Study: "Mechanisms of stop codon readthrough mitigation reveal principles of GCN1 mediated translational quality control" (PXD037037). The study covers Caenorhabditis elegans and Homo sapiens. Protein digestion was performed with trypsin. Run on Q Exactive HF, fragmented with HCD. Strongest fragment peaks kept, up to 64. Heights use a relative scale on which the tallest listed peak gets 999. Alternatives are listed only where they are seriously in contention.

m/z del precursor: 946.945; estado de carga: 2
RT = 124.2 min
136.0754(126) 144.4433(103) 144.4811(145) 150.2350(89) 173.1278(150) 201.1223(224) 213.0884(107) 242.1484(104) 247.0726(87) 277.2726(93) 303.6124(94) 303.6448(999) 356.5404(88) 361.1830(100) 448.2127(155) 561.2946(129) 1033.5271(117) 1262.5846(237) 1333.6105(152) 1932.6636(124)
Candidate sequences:
#1 SLMDLANDAC[Carbamidomethyl]QLLSGER - 90%
Calculated monoisotopic mass: 1891.8768 Da | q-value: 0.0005 | From protein: DNA polymerase subunit gamma-1 (POLG, P54098) | Residues: 462-478 | Species: Homo sapiens | Stretches of unproven order: S1-L2, M3-L5, N7-D8, A9-L12, G15-R17
Peak labels:
1262.5846 → y11
201.1223 → b2
448.2127 → y4
1333.6105 → y12
173.1278 → a2
561.2946 → y5
1033.5271 → y9
361.1830 → y3